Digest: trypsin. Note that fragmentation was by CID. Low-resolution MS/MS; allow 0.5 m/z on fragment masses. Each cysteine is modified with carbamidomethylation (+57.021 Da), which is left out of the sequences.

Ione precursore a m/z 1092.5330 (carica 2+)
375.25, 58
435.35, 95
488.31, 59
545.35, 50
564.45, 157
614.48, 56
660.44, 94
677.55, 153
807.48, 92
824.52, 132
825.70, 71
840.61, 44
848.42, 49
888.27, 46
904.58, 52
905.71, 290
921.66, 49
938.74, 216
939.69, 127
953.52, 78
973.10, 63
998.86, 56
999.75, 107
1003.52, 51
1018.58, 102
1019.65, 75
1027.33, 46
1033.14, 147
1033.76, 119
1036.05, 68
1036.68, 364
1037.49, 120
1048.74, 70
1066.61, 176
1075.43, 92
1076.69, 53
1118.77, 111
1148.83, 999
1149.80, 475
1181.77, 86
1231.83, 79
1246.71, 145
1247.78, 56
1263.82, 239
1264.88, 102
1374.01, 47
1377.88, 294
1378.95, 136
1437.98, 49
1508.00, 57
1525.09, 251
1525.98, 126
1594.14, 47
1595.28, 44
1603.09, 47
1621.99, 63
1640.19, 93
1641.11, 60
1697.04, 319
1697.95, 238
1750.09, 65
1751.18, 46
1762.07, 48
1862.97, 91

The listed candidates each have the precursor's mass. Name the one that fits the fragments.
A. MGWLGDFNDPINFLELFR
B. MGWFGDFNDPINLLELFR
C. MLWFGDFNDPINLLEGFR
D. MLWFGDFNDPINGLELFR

Select A (MGWLGDFNDPINFLELFR). How many b and y ions does each candidate match? 26 for A, 11 for B, 3 for C and 8 for D.

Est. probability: 99%
Assignments: 435.35 [y3 +LFR] | 564.45 [y4 +E] | 677.55 [y5 +L] | 824.52 [y6 +F] | 938.74 [y7 +N] | 1148.83 [y9 +PI] | 1263.82 [y10 +D] | 1377.88 [y11 +N] | 1525.09 [y12 +F] | 1697.04 [y14 +GD] | 905.71 [y15^2 +L] | 998.86 [y16^2 +W] | 1027.33 [y17^2 +G] | 375.25 [b3 +MGW] | 488.31 [b4 +L] | 545.35 [b5 +G] | 660.44 [b6 +D] | 807.48 [b7 +F] | 1036.68 [b9 +ND] | 1246.71 [b11 +PI] | 1750.09 [b15] | 1862.97 [b16 +L] | 1033.76 [y8-18] | 1621.99 [y13-18] | 904.58 [b8-17] | 1018.58 [b9-18] | 825.70 [y6 isotope] | 939.69 [y7 isotope] | 1037.49 [b9 isotope] | 1149.80 [y9 isotope] | 1247.78 [b11 isotope] | 1264.88 [y10 isotope] | 1378.95 [y11 isotope] | 1525.98 [y12 isotope] | 1697.95 [y14 isotope] | 1751.18 [b15 isotope]